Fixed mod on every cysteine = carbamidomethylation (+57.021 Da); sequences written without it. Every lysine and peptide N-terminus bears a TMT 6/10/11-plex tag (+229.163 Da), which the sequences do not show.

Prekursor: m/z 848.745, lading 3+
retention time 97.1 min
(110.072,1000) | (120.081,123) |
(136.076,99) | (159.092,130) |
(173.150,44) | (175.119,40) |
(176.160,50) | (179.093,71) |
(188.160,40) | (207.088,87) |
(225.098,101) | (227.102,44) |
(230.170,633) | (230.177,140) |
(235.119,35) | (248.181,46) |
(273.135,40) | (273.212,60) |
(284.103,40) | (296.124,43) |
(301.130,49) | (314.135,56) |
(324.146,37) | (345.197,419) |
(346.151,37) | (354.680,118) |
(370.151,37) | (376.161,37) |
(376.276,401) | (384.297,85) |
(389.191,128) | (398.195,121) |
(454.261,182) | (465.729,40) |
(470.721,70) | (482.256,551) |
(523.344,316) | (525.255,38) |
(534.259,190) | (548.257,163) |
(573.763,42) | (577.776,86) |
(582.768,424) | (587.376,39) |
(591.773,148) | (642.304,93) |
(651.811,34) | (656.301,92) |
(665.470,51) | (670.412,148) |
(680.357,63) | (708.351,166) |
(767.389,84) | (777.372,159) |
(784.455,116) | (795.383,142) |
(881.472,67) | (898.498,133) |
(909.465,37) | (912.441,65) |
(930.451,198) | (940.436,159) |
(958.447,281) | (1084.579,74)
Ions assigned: [(376.28, "y(1)"), (523.34, "y(2)"), (670.41, "y(3)"), (784.46, "y(4)"), (898.50, "y(5)"), (1084.58, "y(6)"), (345.20, "b(1)"), (482.26, "b(2)"), (708.35, "b(4)"), (354.68, "b(4)++"), (795.38, "b(5)"), (398.20, "b(5)++"), (958.45, "b(6)"), (548.26, "b(7)++"), (591.77, "b(8)++"), (881.47, "y(5)-NH3"), (777.37, "b(5)-H2O"), (389.19, "b(5)-H2O++"), (940.44, "b(6)-H2O"), (470.72, "b(6)-H2O++"), (582.77, "b(8)-H2O++"), (656.30, "b(9)-H2O++"), (454.26, "a(2)"), (680.36, "a(4)"), (767.39, "a(5)"), (930.45, "a(6)"), (207.09, "HS-H2O internal"), (225.10, "HS internal"), (227.10, "PE internal"), (235.12, "HP internal"), (273.14, "YH-CO internal"), (296.12, "PES-H2O internal"), (301.13, "YH internal"), (314.14, "PES internal"), (376.16, "NNF internal"), (110.07, "immonium H"), (120.08, "immonium F"), (136.08, "immonium Y"), (159.09, "immonium W"), (230.17, "tag ion")]
Proposed peptide: DHPESYHSFMWNNFFK - confident
Calculated monoisotopic mass: 2543.2098 Da
Matched intensity: 84%
Cleavages seen: 13 of 15

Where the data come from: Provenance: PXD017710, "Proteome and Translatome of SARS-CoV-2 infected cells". Biological source: Homo sapiens. The sample: run type: fraction series; material: cells; fraction: 7. Enzymatic digestion was performed using trypsin. Measured on Q Exactive HF (HCD).